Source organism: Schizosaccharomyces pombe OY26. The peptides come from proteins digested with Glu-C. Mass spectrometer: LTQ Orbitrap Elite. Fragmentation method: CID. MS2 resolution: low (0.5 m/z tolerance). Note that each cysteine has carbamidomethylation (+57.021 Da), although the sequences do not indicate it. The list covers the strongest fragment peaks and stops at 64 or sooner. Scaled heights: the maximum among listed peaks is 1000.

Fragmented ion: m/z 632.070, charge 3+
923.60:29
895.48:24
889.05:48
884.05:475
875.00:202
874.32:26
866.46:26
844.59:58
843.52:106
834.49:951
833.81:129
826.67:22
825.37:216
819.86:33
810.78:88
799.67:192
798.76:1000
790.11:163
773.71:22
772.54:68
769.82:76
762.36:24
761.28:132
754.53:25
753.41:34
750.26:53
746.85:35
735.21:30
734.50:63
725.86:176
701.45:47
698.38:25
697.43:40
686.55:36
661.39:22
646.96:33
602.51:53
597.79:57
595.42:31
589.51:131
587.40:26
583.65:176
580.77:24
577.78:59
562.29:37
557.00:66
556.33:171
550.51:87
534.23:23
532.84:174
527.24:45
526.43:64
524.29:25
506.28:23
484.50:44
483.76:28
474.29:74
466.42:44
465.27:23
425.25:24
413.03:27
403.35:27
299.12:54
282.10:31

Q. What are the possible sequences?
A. KVAPGAAKVTKAAVKAGAKK
Conf.: 99%
Also possible: none

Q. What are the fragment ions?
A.
  403.35 y4
  474.29 y5
  602.51 y6
  701.45 y7
  772.54 y8
  843.52 y9
  798.76 y17++
  532.84 y17+++
  834.49 y18++
  556.33 y18+++
  884.05 y19++
  589.51 y19+++
  299.12 b3
  524.29 b6
  595.42 b7
  923.60 b10
  810.78 b18++
  583.65 b19+++ or y19-H2O+++
  773.71 y8 isotope
  844.59 y9 isotope

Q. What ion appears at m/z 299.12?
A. What appears at m/z 299.12 is b3, namely the first 3 residues (KVA), charge 1+.

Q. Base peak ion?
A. That's y17++ at m/z 798.76, in other words the last 17 residues (PGAAKVTKAAVKAGAKK), charge 2+.